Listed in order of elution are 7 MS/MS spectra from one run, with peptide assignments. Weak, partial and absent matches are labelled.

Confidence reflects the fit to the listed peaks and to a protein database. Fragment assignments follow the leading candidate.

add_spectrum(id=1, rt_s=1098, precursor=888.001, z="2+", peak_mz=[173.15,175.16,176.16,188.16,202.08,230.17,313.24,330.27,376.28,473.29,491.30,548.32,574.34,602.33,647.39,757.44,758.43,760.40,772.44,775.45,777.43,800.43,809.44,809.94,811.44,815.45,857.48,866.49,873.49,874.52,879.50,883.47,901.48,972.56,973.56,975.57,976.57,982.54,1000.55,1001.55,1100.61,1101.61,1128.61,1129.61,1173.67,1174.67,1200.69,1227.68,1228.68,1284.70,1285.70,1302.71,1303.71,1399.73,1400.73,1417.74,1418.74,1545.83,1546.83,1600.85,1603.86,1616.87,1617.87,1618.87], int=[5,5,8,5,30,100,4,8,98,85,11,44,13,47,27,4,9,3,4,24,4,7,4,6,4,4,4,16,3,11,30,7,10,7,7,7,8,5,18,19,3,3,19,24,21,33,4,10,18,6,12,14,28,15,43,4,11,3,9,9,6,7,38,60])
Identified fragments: y1 at 376.28; y2 at 491.30; y3 at 548.32; y4 at 647.39; y5 at 775.45; y6 at 874.52; y7 at 975.57; y9 at 1173.67; y10 at 1302.71; y11 at 1417.74; b2 at 473.29; b3 at 602.33; b5 at 800.43; b6 at 901.48; b7 at 1000.55; b8 at 1128.61; b9 at 1227.68; b10 at 1284.70; b11 at 1399.73; y5-H2O at 757.44; y5-NH3 at 758.43; b6-H2O at 883.47; b7-H2O at 982.54; a1 at 330.27; a3 at 574.34; a5 at 772.44; a6 at 873.49; a7 at 972.56; a8 at 1100.61; parent-NH3 2+ at 879.50; intact tag at 230.17; a7 isotope at 973.56; y7 isotope at 976.57; b7 isotope at 1001.55; a8 isotope at 1101.61; b8 isotope at 1129.61
Likeliest peptide: K[+229.1629]DEPTTVQVGDK[+229.1629] [0.95]
Calculated monoisotopic mass: 1773.9878 Da
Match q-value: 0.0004
Neutral mass: 1773.987 Da

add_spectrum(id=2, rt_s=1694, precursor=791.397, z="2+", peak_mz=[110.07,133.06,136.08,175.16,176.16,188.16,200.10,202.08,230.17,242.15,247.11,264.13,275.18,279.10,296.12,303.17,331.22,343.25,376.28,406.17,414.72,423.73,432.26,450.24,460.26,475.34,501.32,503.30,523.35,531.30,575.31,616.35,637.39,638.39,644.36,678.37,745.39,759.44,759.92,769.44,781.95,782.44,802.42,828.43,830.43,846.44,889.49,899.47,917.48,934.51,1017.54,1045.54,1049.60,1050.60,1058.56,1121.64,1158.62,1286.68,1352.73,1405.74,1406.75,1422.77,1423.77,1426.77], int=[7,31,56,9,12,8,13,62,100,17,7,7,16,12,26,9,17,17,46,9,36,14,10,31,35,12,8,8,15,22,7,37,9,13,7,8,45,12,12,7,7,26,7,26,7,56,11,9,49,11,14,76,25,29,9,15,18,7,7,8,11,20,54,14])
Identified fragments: y1 at 133.06; y2 at 296.12; b1 at 343.25; b3 at 501.32; b4 at 616.35; b5 at 745.39; b6 at 846.44; b7 at 917.48; b8 at 1045.54; b9 at 1158.62; b10 at 1286.68; y2-NH3 at 279.10; y3-H2O at 406.17; b6-H2O at 828.43; b7-H2O at 899.47; a7 at 889.49; a8 at 1017.54; Imm-Y at 136.08; intact tag at 230.17
Likeliest peptide: [+229.1629]-ISADETAQLQYN [0.90]
Calculated monoisotopic mass: 1580.7885 Da
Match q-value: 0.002
Neutral mass: 1580.779 Da

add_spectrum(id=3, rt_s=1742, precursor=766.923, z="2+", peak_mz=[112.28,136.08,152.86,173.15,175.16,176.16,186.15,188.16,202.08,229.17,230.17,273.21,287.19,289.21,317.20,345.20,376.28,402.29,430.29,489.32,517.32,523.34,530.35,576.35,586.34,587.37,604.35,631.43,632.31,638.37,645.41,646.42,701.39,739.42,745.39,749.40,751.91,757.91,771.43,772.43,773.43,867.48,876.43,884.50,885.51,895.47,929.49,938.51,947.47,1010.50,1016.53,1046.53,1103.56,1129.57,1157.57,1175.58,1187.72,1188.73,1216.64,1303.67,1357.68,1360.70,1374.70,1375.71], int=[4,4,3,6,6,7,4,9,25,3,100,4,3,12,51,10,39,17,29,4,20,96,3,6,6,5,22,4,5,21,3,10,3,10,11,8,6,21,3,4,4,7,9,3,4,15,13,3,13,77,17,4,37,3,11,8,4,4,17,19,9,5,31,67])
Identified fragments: y1 at 376.28; y2 at 523.34; y3 at 638.37; y5 at 929.49; y6 at 1016.53; y7 at 1103.56; y8 at 1216.64; b1 at 317.20; b2 at 430.29; b3 at 517.32; b4 at 604.35; b6 at 895.47; b7 at 1010.50; b8 at 1157.57; b4-H2O at 586.34; b5-H2O at 749.40; a1 at 289.21; a2 at 402.29; a3 at 489.32; a4 at 576.35; a6 at 867.48; a8 at 1129.57; parent-H2O 2+ at 757.91; Imm-Y at 136.08; intact tag at 230.17
Likeliest peptide: [+229.1629]-SISSYQDFK[+229.1629] [0.99]
Calculated monoisotopic mass: 1531.8288 Da
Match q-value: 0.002
Neutral mass: 1531.831 Da

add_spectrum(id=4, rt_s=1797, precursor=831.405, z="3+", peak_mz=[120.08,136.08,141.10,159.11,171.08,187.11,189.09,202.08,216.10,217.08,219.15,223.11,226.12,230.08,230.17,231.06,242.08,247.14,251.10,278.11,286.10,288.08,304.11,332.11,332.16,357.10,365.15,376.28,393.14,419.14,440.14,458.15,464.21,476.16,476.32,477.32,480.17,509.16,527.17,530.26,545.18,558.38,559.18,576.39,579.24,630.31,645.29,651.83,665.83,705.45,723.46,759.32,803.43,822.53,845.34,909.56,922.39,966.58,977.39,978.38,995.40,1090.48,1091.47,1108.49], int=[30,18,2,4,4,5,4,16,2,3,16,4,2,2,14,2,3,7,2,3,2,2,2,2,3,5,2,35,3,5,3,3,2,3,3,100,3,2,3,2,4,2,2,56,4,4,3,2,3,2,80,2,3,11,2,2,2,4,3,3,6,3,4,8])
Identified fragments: y1 at 376.28; y2 at 477.32; y3 at 576.39; y4 at 723.46; y5 at 822.53; y6 at 909.56; y7 at 966.58; b2 at 187.11; b4 at 464.21; b5 at 579.24; b10 at 995.40; b11 at 1108.49; y3-H2O at 558.38; y4-H2O at 705.45; b3-H2O at 332.16; b10-H2O at 977.39; b10-NH3 at 978.38; b11-H2O at 1090.48; b11-NH3 at 1091.47; a2 at 159.11; int(ST-H2O) at 171.08; int(ST) at 189.09; int(TN) at 216.10; int(TD) at 217.08; int(VF-CO) at 219.15; int(SY-CO) at 223.11; int(ND) at 230.08; int(DD) at 231.06; int(VF) at 247.14; int(SY) at 251.10; int(YN) at 278.11; int(STD-H2O) at 286.10; int(DDG) at 288.08; int(STD) at 304.11; int(TDD) at 332.11; int(SYN) at 365.15; int(YND) at 393.14; int(STDD) at 419.14; int(SYND) at 480.17; Imm-F at 120.08; Imm-Y at 136.08; intact tag at 230.17
Likeliest peptide: VSYNDGGSTNISTDDGSVFVTK[+229.1629] [0.99]
Calculated monoisotopic mass: 2491.1917 Da
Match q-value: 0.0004
Neutral mass: 2491.193 Da

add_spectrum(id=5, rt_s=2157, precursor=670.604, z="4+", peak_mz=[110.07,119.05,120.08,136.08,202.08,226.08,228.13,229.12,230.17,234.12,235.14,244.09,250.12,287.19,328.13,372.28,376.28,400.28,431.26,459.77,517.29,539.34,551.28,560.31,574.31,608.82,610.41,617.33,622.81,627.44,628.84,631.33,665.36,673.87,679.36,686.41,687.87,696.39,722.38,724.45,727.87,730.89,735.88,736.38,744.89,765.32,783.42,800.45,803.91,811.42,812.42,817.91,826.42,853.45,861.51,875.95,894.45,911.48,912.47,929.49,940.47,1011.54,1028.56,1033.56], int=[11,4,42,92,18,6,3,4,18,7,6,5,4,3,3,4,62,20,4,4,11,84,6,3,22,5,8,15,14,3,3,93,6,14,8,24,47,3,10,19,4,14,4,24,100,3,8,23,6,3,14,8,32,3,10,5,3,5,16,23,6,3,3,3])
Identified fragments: y1 at 376.28; y2 at 539.34; y3 at 686.41; y4 at 800.45; y5 at 929.49; y6 at 1028.56; b1 at 287.19; b2 at 400.28; b4 at 610.41; b5 at 724.45; b6 at 861.51; b6 2+ at 431.26; b7 2+ at 459.77; b8 at 1033.56; b8 2+ at 517.29; b9 2+ at 574.31; b10 2+ at 631.33; b11 2+ at 687.87; b12 2+ at 744.89; b13 2+ at 826.42; b14 2+ at 875.95; b15 2+ at 940.47; y4-NH3 at 783.42; y5-H2O at 911.48; y5-NH3 at 912.47; y6-NH3 at 1011.54; b10-NH3 2+ at 622.81; b11-NH3 2+ at 679.36; b12-H2O 2+ at 735.88; b12-NH3 2+ at 736.38; b13-NH3 2+ at 817.91; a2 at 372.28; int(EN-H2O) at 226.08; int(LN) at 228.13; int(VE) at 229.12; int(EN) at 244.09; Imm-H at 110.07; Imm-F at 120.08; Imm-Y at 136.08; intact tag at 230.17
Likeliest peptide: [+229.1629]-GLPLNHGDNNLNYVENFYK[+229.1629] [0.99]
Calculated monoisotopic mass: 2678.3858 Da
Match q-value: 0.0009
Neutral mass: 2678.387 Da

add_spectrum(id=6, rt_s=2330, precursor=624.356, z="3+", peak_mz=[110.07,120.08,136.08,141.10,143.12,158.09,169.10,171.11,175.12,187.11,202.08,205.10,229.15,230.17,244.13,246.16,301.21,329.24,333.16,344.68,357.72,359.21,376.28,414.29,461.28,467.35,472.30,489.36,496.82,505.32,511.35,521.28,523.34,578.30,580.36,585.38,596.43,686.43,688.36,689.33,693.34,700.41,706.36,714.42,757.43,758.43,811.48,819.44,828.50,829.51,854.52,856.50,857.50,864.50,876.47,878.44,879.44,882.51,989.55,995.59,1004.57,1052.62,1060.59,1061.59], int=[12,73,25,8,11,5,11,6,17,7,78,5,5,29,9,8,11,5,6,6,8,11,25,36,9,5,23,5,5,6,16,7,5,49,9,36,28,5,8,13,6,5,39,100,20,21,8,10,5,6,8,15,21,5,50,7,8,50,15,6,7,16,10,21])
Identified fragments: -
Likeliest peptide: none found
Neutral mass: 1870.046 Da

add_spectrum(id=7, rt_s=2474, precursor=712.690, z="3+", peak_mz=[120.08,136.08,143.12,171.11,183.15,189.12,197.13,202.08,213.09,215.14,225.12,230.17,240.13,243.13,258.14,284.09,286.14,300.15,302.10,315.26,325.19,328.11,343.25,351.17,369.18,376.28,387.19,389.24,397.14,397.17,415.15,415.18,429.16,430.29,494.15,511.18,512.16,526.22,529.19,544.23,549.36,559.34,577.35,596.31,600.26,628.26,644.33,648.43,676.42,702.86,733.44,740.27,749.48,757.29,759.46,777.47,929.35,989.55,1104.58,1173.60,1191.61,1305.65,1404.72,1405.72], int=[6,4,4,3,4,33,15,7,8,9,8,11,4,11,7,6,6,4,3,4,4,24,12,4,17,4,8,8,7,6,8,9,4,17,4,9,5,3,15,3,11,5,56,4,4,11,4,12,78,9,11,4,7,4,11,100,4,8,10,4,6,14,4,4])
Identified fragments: y2 at 189.12; b1 at 343.25; b2 at 430.29; b3 at 577.35; b4 at 676.42; b5 at 777.47; b7 at 989.55; b8 at 1104.58; b9 at 1191.61; b10 at 1305.65; b11 at 1404.72; y2-H2O at 171.11; y3-H2O at 300.15; b3-H2O at 559.34; b5-H2O at 759.46; b9-H2O at 1173.60; a1 at 315.26; a3 at 549.36; a4 at 648.43; a5 at 749.48; int(PD) at 213.09; int(IE-CO) at 215.14; int(IE-H2O) at 225.12; int(IE) at 243.13; int(EN[+0.9840]G-H2O) at 284.09; int(N[+0.9840]GI) at 286.14; int(EN[+0.9840]G) at 302.10; int(PDD) at 328.11; int(PDDS) at 415.15; int(EN[+0.9840]GI) at 415.18; int(TPDD) at 429.16; int(PDDSN) at 529.19; int(PDDSNV) at 628.26; Imm-F at 120.08; intact tag at 230.17; b11 isotope at 1405.72
Likeliest peptide: [+229.1629]-LSFVTPDDSNVEN[+0.9840]GIEIG [0.90]
Calculated monoisotopic mass: 2135.0473 Da
Neutral mass: 2135.048 Da

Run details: Organism of origin: Chryseobacterium sp. P567. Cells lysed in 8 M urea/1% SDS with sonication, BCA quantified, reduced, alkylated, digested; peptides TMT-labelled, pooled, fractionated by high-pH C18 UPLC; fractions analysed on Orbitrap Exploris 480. Recorded for this sample: strain: WX1; material: cells; time: 24 h; medium: doxycycline degradation medium. The digestion used trypsin. Precursors were fragmented using HCD; instrument: Orbitrap Exploris 480.